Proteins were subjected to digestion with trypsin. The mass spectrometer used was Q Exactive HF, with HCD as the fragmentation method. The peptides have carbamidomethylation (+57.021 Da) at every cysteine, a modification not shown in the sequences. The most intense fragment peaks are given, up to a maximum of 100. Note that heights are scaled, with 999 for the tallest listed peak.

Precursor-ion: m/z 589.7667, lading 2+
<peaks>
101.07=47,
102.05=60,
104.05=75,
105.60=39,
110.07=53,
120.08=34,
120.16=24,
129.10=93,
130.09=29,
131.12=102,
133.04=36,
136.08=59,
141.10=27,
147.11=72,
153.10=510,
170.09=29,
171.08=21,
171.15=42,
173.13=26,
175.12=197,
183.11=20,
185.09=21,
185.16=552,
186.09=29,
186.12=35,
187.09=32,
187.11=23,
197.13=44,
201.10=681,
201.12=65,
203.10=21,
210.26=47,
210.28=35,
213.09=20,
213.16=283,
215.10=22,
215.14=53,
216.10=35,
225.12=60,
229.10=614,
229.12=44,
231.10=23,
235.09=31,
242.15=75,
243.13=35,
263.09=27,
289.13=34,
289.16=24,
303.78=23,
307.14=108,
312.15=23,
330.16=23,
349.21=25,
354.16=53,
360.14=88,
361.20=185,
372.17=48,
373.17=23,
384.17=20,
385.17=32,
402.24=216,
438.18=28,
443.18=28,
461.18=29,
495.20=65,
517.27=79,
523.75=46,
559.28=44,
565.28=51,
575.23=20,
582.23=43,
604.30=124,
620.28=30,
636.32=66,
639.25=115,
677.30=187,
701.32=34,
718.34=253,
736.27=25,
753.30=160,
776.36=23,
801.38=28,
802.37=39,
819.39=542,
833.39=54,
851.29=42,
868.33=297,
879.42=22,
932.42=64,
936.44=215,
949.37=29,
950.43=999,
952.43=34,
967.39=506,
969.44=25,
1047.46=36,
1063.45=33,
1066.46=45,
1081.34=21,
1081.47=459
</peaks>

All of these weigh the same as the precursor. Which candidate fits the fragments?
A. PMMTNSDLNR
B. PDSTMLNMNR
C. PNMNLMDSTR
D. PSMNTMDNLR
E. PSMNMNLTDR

Which one? A, PMMTNSDLNR.

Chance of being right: 99%
Assignments: 175.12 (y1), 289.16 (y2), 402.24 (y3), 517.27 (y4), 604.30 (y5), 718.34 (y6), 819.39 (y7), 950.43 (y8), 1081.47 (y9), 229.10 (b2), 360.14 (b3), 461.18 (b4), 575.23 (b5), 701.32 (y6-NH3), 801.38 (y7-H2O), 802.37 (y7-NH3), 932.42 (y8-H2O), 1063.45 (y9-H2O), 443.18 (b4-H2O), 201.10 (a2), 201.12 (int. DL-CO), 216.10 (int. TN), 229.12 (int. DL), 235.09 (int. MM-CO), 263.09 (int. MM), 104.05 (immonium M)